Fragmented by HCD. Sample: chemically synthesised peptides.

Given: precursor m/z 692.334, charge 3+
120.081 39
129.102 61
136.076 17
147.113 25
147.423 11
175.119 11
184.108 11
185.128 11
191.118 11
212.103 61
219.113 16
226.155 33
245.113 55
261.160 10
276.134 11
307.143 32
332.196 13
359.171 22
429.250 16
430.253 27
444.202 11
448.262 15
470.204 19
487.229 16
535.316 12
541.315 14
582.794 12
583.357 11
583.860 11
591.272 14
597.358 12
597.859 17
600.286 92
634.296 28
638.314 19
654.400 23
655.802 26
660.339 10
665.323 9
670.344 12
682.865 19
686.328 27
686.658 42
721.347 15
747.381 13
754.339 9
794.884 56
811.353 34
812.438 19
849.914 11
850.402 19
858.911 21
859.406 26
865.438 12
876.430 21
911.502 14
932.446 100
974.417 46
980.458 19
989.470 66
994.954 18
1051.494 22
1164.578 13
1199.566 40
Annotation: 147.113 = y1+ +K, 307.143 = y2+ +C[+57.0215], 444.202 = y3+ +H, 591.272 = y4+ +F, 754.339 = y5+ +Y, 811.353 = y6+ +G, 974.417 = y7+ +Y, 1199.566 = y9+ +PK, 600.286 = y9++, 721.347 = y11++ +LE, 794.884 = y12++ +F, 858.911 = y13++ +Q, 932.446 = y14++ +F, 989.470 = y15++ +N, 212.103 = b2+ +PN, 359.171 = b3+ +F, 487.229 = b4+ +Q, 634.296 = b5+ +F, 747.381 = b6+ +L, 876.430 = b7+ +E, 129.102 = y1-H2O+, 655.802 = y10-H2O++, 849.914 = y13-H2O++, 850.402 = y13-NH3++, 980.458 = y15-H2O++, 470.204 = b4-NH3+, 859.406 = b7-NH3+, 184.108 = a2+, 686.328 = precursor-H2O+++, 686.658 = precursor-NH3+++, 226.155 = internal PK, 261.160 = internal FL, 276.134 = internal FQ, 120.081 = immonium F, 136.076 = immonium Y
Likeliest peptide: PNFQFLEPKYGYFHC[+57.0215]K (very strong)
Modifications: carbamidomethylation on C15
Formula: C100H135N23O24S
Matched intensity: 70%
Bond coverage: 14 of 15
Order not shown by the fragments: P8-K9